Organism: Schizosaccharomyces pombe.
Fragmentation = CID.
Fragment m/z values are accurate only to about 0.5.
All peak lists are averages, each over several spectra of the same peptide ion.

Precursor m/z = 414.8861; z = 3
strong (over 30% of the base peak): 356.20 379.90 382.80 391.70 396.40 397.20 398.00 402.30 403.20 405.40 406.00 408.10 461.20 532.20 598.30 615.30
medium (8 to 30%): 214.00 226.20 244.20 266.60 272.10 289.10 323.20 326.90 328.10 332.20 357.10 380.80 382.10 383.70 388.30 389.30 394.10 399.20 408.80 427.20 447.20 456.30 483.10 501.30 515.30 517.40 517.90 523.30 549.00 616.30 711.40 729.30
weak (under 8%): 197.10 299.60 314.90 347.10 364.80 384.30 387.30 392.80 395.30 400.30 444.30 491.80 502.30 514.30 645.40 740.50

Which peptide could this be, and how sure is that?
RGTPADLAEANK
Probability correct: 0.99

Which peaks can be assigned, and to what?
197.10 b2-NH3, 266.60 y5++, 299.60 b6++, 323.20 y6++, 332.20 y3, 356.20 b7++, 382.80 b8-H2O++, 391.70 b8++, 447.20 b9-H2O++, 461.20 y4, 491.80 b10++, 514.30 y5-H2O, 515.30 y10++ or y5-NH3, 532.20 y5, 549.00 b11++, 598.30 b6, 645.40 y6, 711.40 b7

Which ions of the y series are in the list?
y3, y4, y5 and y6.